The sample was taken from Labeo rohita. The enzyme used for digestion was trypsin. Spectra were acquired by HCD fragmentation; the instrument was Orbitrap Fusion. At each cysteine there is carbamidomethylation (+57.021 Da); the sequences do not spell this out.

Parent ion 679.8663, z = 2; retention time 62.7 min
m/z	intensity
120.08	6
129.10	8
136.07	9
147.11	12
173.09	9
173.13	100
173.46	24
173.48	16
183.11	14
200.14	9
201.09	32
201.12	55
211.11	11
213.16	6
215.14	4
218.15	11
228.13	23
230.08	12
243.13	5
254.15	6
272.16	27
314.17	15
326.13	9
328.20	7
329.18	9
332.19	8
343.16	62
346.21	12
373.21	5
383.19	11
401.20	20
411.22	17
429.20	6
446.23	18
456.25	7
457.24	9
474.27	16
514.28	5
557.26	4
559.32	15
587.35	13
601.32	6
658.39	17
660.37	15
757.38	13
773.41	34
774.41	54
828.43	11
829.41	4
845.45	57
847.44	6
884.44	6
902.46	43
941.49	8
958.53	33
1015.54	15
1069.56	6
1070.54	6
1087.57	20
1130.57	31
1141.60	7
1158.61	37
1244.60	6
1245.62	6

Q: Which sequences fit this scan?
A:
* SIAELANTLNNAK [0.99]

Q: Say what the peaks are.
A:
mz,ion
129.10,y1-H2O
147.11,y1
173.09,internal-AE-CO
173.13,a2
183.11,b2-H2O
200.14,y2-H2O
201.09,internal-AE
201.12,b2
215.14,internal-TL
218.15,y2
243.13,internal-EL
254.15,b3-H2O
272.16,b3
314.17,internal-IAE
329.18,internal-NTL
332.19,y3
373.21,a4
383.19,b4-H2O
401.20,b4
429.20,y4-NH3
446.23,y4
514.28,b5
559.32,y5
660.37,y6
757.38,y7-NH3
774.41,y7
828.43,y8-NH3
845.45,y8
941.49,y9-NH3
958.53,y9
1069.56,y10-H2O
1070.54,y10-NH3
1087.57,y10
1158.61,y11
Probably co-isolated: LNDLEDALQQAK (2+, m/z 679.35): b2 228.13, b3 343.16, y3 346.21, y4 474.27, y5 587.35, y6 658.39, y7 773.41, y8 902.46, y9 1015.54, y10 1130.57, y11 1244.60